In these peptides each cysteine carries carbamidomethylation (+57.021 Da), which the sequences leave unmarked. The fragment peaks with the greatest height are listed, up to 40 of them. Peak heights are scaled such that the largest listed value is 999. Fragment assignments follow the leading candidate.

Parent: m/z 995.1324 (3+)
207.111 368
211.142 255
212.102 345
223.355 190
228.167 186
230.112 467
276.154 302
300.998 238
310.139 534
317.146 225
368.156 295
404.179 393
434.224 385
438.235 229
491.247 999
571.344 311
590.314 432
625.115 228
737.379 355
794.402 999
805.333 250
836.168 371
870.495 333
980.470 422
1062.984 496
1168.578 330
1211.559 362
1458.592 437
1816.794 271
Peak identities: 276.154 = y(2); 434.224 = y(4); 491.247 = y(5); 590.314 = y(6); 737.379 = y(7); 794.402 = y(8); 980.470 = y(9); 1211.559 = y(11); 1458.592 = y(13); 1062.984 = y(19)(2+); 404.179 = b(4); 1168.578 = b(11); 211.142 = internal PL; 212.102 = internal TQ-18; 230.112 = internal TQ; 310.139 = internal PPD; 317.146 = internal STQ; 438.235 = internal KPPD
Peptide candidates: {"SSTQLDVKPPDPLFSCCAWGFVGGTEK": 0.90}
Modifications: only the fixed ones
Molecular formula: C132H199N33O42S2
Backbone bonds with an ion: 12 of 26
Organism: Nitrospira moscoviensis
Precursor neutral mass: 2982.375 Da
Stretches of unproven order: S1-Q4, L5-K8, P9-D11, P12-F14, S15-C16, C17-A18, G24-T25, E26-K27

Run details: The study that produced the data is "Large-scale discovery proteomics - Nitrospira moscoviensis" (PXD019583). The sample derives from Nitrospira moscoviensis. Experimental condition: run type: fraction series; strain: M-1; genome: NZ_CP011801.1; material: cells; medium: NOB mineral salts medium with nitrite; setting: membrane bioreactor, steady state; extract: soluble protein fraction, high pH reversed-phase fractionated; fraction: high pH fraction 7. Cleavage enzyme: trypsin. MS/MS acquired on Q Exactive.